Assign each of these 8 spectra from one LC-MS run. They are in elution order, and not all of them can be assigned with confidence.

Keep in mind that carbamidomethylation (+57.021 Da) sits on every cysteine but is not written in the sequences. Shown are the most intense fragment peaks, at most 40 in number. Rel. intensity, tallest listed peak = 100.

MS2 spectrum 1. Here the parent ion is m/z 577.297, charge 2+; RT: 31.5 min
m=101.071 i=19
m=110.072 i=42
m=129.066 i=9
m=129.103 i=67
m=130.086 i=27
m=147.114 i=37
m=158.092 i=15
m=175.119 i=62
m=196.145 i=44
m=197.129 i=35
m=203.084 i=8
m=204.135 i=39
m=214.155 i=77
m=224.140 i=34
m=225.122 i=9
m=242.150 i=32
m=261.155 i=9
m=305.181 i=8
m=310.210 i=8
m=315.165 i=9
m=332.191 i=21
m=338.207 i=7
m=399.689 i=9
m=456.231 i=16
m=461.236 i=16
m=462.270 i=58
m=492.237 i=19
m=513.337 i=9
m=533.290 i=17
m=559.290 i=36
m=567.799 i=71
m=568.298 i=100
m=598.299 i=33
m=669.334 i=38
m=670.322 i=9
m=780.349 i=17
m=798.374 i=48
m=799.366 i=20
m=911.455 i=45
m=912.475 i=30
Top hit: QLIEAHEQGK via the M+1 peak (leaning); or Q(+0.98)LIEAHEQGK (doubtful)
Neutral mass: 1152.579 Da (M+1 peak)
Ions assigned, taking the likeliest candidate:
a1: 101.071
imm. H: 110.072
y1-H2O: 129.103
y1-NH3: 130.086
y1: 147.114
y2: 204.135
a2: 214.155
b2-H2O: 224.140
b2-NH3: 225.122
b2: 242.150
y3-NH3: 315.165
y3: 332.191
b3-NH3: 338.207
y7²⁺: 399.689
y8²⁺: 456.231
y4: 461.236
parent-H2O²⁺: 567.799
parent-NH3²⁺: 568.298
y5: 598.299
y6: 669.334
y7-H2O: 780.349
y7: 798.374
y8: 911.455

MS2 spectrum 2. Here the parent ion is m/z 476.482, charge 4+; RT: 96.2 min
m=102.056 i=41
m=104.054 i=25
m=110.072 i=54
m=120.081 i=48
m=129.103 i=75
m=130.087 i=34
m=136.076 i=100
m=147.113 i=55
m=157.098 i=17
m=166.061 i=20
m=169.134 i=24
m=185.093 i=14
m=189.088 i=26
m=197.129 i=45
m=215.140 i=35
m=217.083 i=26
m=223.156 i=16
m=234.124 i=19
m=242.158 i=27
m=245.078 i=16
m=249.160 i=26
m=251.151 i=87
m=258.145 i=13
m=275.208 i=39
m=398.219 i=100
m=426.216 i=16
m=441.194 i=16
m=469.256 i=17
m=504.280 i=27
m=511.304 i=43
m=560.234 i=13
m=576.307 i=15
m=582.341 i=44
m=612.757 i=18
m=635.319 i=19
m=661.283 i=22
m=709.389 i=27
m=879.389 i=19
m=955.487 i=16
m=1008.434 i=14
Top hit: LHFLAPSEEDEMNDKK (confident)
Intensity explained: 71% | Backbone bonds with an ion: 11 of 15 | Neutral mass: 1901.899 Da
Ions assigned:
imm. E: 102.056
imm. M: 104.054
imm. H: 110.072
imm. F: 120.081
y1-H2O: 129.103
y1-NH3: 130.087
y1: 147.113
internal-PS-CO: 157.098
internal-PS: 185.093
internal-SE-CO: 189.088
internal-SE: 217.083
a2: 223.156
internal-ED: 245.078
b2: 251.151
y2: 275.208
b3: 398.219
y11³⁺: 441.194
internal-HFLA: 469.256
y4: 504.280
b4: 511.304
y9-H2O²⁺: 560.234
b5: 582.341
y10²⁺: 612.757
y5: 635.319
y11²⁺: 661.283
y7: 879.389
y8: 1008.434

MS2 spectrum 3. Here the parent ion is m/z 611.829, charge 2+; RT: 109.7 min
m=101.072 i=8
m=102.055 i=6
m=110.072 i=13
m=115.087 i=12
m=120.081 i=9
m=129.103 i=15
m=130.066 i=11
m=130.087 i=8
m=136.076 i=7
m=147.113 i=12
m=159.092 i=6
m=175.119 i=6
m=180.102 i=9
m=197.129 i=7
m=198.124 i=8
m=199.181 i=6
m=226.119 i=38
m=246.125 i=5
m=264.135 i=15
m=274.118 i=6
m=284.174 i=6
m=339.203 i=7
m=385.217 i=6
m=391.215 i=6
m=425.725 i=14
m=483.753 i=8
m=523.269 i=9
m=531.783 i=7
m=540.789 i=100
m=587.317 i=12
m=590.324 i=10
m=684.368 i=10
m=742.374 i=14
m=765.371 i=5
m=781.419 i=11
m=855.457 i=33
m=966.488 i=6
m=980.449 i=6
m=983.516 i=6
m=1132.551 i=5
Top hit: (+43.01)-VPQIEVETHK (confident)
Intensity explained: 64% | Backbone bonds with an ion: 7 of 9 | Neutral mass: 1221.643 Da
Ions assigned:
imm. Q: 101.072
imm. E: 102.055
imm. H: 110.072
a1: 115.087
y1-H2O: 129.103
y1-NH3: 130.087
y1: 147.113
internal-PQ-CO: 198.124
internal-PQ: 226.119
y2: 284.174
internal-PQI: 339.203
y3: 385.217
y8-NH3²⁺: 483.753
y9-H2O²⁺: 531.783
y9²⁺: 540.789
y6: 742.374
y7: 855.457
y8-NH3: 966.488
y8: 983.516

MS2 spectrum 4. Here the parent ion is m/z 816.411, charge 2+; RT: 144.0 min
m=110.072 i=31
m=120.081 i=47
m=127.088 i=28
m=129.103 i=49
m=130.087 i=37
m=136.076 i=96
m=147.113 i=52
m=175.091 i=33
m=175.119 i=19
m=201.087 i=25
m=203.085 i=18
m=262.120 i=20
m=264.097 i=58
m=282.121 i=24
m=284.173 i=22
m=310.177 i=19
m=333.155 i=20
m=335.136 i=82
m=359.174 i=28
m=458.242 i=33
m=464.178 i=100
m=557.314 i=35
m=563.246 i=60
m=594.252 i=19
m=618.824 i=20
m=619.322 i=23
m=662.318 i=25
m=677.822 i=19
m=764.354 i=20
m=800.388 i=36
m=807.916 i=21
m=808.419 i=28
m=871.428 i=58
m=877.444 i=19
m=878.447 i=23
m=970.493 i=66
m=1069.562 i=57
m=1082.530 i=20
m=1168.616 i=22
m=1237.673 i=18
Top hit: (+43.01)-GYAEVVVASENSVHK (confident)
Intensity explained: 61% | Backbone bonds with an ion: 9 of 14 | Neutral mass: 1630.807 Da
Ions assigned:
imm. H: 110.072
y1-H2O: 129.103
y1-NH3: 130.087
imm. Y: 136.076
y1: 147.113
internal-AE: 201.087
b2: 264.097
y2: 284.173
b3: 335.136
b4: 464.178
b5: 563.246
b6: 662.318
y7: 800.388
y8: 871.428
y9: 970.493
y10: 1069.562
y11: 1168.616

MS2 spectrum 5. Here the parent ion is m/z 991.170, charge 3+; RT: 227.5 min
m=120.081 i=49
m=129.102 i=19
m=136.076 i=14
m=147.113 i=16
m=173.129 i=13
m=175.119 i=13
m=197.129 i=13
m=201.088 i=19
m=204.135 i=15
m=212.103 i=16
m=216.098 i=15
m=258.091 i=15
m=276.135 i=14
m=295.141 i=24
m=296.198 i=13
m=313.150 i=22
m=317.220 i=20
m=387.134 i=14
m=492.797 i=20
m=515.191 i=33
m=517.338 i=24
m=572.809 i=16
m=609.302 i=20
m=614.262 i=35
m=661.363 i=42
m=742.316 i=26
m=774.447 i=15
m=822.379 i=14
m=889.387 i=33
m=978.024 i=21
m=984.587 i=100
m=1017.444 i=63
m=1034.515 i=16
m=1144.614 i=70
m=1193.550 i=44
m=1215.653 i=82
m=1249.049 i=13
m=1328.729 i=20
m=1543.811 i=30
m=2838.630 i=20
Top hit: PCEQVQFQPNTVNTLACPLLSNLATR (confident)
Intensity explained: 73% | Backbone bonds with an ion: 15 of 25 | Neutral mass: 2970.488 Da
Ions assigned:
imm. F: 120.081
y1: 175.119
internal-PN: 212.103
internal-NT: 216.098
b2: 258.091
internal-QF: 276.135
internal-PNT-H2O: 295.141
internal-PNT: 313.150
b3: 387.134
y9²⁺: 492.797
b4: 515.191
y10²⁺: 572.809
b5: 614.262
y6: 661.363
b6: 742.316
y7: 774.447
b7: 889.387
y18²⁺: 978.024
y9: 984.587
b8: 1017.444
y10: 1144.614
y11: 1215.653
y12: 1328.729
y14: 1543.811

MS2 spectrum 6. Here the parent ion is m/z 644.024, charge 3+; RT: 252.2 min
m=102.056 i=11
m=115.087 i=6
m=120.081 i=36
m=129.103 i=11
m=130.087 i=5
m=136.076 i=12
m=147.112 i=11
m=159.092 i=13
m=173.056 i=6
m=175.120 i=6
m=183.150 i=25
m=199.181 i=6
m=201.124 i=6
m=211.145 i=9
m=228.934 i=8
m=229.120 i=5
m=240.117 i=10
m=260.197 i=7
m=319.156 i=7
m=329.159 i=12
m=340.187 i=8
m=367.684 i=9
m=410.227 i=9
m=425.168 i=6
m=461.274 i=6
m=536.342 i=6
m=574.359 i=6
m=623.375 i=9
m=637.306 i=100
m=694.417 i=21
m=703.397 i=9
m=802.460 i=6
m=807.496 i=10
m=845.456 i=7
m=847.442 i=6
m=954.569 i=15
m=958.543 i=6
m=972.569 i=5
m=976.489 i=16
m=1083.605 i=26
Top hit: (+43.01)-ERPPNPIEFLASYLLK (confident)
Intensity explained: 76% | Backbone bonds with an ion: 12 of 15 | Neutral mass: 1929.050 Da
Ions assigned:
imm. E: 102.056
imm. F: 120.081
y1-H2O: 129.103
y1-NH3: 130.087
imm. Y: 136.076
y1: 147.112
b1: 173.056
internal-PI-CO: 183.150
internal-PI: 211.145
y2: 260.197
b5²⁺: 319.156
b2: 329.159
internal-PIE: 340.187
b6²⁺: 367.684
y4: 536.342
y5: 623.375
b5: 637.306
y6: 694.417
y7: 807.496
b7: 847.442
y8: 954.569
b8: 976.489
y9: 1083.605

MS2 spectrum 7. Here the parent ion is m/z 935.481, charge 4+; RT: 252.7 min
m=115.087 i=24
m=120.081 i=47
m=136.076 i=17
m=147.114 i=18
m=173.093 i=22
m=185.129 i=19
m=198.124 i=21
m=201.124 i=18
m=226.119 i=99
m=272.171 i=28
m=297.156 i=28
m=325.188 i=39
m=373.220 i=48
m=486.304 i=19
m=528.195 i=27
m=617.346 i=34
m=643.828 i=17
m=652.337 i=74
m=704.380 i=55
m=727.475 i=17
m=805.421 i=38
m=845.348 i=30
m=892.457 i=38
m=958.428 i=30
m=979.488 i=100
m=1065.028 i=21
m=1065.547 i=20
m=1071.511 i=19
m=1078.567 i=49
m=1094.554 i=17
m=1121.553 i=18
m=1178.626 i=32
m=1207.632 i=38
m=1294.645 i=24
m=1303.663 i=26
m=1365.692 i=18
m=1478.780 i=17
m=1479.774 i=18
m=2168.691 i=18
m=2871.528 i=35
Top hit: EATDELDALLASLTENLIDHTVAPQVSSTSMITPR (fairly confident)
Intensity explained: 69% | Backbone bonds with an ion: 13 of 34 | Neutral mass: 3737.895 Da
Ions assigned:
a2: 173.093
internal-AL: 185.129
internal-PQ-CO: 198.124
internal-SL: 201.124
internal-PQ: 226.119
y2: 272.171
internal-APQ: 297.156
internal-PQV: 325.188
y3: 373.220
y4: 486.304
b5-H2O: 528.195
y5: 617.346
y12-NH3²⁺: 643.828
y12²⁺: 652.337
y6: 704.380
y7: 805.421
b8: 845.348
y8: 892.457
b9: 958.428
y9: 979.488
b10: 1071.511
y10: 1078.567
y12: 1303.663

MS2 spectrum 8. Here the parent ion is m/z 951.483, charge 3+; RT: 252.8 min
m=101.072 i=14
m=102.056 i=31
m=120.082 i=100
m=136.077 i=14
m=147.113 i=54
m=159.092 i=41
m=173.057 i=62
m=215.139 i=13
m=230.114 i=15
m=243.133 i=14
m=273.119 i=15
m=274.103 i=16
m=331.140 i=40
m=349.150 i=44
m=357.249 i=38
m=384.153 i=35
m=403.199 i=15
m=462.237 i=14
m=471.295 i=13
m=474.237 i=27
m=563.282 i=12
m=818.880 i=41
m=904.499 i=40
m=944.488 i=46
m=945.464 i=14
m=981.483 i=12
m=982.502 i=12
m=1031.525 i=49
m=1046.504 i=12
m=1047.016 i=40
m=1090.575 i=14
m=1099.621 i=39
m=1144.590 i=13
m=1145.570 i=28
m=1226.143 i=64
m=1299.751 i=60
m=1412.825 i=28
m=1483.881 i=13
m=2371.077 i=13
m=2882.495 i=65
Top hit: (+43.01)-ETQPPETVQNWIELLSGETWNPLK (fairly confident)
Intensity explained: 40% | Backbone bonds with an ion: 9 of 23 | Neutral mass: 2851.427 Da
Ions assigned:
imm. Q: 101.072
imm. E: 102.056
y1: 147.113
imm. W: 159.092
b1: 173.057
b2: 274.103
y3: 357.249
b3-H2O: 384.153
y4: 471.295
y8: 944.488
parent-H2O³⁺: 945.464
y9: 1031.525
y10: 1144.590
y21²⁺: 1226.143

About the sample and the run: Sample species: Homo sapiens. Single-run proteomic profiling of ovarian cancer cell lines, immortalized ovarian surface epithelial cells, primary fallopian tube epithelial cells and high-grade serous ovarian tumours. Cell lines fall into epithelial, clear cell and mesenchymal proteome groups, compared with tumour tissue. Sample conditions: material: cell line; strain: IGROV1. The proteins had been digested by trypsin. The spectra were recorded with HCD fragmentation.